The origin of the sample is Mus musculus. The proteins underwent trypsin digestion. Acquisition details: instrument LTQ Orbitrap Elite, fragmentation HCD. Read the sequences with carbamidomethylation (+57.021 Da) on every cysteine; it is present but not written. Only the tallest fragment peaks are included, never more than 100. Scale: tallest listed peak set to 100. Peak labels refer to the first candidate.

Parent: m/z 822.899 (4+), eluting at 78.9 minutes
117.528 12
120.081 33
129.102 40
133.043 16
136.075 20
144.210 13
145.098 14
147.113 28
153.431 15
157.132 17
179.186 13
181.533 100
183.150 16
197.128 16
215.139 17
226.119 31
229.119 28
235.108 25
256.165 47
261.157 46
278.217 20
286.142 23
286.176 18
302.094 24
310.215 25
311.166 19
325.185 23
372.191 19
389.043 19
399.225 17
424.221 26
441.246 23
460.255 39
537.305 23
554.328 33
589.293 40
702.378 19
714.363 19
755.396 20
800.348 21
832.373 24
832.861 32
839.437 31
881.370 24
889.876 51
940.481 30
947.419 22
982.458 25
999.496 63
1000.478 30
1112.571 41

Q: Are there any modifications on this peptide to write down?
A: Modified: yes (oxidation on M23).

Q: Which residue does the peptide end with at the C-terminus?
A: It is lysine (K).

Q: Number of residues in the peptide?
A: 31 residues in total.

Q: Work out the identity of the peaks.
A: y1 = 147.11, y2 = 261.16, y4 = 460.26, y5 = 589.29, y6 = 702.38, y7 = 839.44, y8 = 940.48, y15²⁺ = 832.37, y16²⁺ = 889.88, b3 = 256.17, b5 = 441.25, b6 = 554.33, b7 = 714.36, b10 = 999.50, b11 = 1112.57, y1-H2O = 129.10, y3-NH3 = 372.19, y5-H2O²⁺ = 286.14, y16-NH3²⁺ = 881.37, b5-NH3 = 424.22, b6-NH3 = 537.31, b10-NH3 = 982.46, internal IT-H2O = 197.13, internal IT = 215.14, internal DL = 229.12, internal ITA = 286.18, internal IGDL = 399.23, imm C(cam) = 133.04

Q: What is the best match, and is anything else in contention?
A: AAIANLCIGDLITAIDGEDTSSM(+15.99)THLEAQNK [99%]

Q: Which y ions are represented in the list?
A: y1, y2, y4, y5, y6, y7, y8, y15 and y16.

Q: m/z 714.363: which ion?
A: The peak at m/z 714.363 is the ion b7, which here means the first 7 residues (AAIANLC), charge 1+.

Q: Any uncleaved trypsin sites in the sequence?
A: No site was missed.